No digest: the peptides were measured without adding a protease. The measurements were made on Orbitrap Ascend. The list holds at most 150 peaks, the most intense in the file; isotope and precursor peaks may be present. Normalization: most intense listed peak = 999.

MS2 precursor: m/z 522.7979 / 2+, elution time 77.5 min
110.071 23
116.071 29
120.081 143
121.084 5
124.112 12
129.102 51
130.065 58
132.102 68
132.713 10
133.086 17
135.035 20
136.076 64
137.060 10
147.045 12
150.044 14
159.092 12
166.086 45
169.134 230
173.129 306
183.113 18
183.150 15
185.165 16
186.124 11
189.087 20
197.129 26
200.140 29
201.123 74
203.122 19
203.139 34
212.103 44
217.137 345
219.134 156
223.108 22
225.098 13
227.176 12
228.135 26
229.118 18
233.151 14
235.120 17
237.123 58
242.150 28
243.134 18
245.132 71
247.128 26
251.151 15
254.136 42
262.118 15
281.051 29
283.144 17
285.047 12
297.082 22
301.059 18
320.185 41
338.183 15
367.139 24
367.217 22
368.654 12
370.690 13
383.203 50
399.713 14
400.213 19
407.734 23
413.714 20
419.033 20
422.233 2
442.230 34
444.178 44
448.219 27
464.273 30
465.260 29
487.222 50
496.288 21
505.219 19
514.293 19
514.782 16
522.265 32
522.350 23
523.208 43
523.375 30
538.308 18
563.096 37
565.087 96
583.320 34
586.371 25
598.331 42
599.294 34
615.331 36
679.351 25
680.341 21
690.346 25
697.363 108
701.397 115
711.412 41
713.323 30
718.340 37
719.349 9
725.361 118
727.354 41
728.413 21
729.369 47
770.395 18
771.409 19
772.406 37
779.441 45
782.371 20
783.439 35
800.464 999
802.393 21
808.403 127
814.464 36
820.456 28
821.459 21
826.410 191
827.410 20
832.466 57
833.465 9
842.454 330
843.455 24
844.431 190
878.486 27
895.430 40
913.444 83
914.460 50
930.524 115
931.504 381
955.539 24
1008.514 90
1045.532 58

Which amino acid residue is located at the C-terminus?
The residue is alanine (A).

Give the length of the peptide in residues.
It contains 9 residues.

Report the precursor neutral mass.
1043.581 Da, obtained as 2 × (m/z − 1.00728).

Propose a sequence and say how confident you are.
IMVDRINLA (0.99)

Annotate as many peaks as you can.
203.139 is y2, 217.137 is a2, 245.132 is b2, 586.371 is y5, 615.331 is b5, 701.397 is y6, 728.413 is b6, 783.439 is y7-NH3, 800.464 is y7, 814.464 is a7, 842.454 is b7, 843.455 is b7 M+1, 931.504 is y8, 955.539 is b8
Probable co-eluting peptide: KPESPWTSL/2 at m/z 522.77, with 132.102 is y1, 219.134 is y2, 442.230 is b4, 690.346 is y6, 725.361 is b6, 826.410 is b7, 913.444 is b8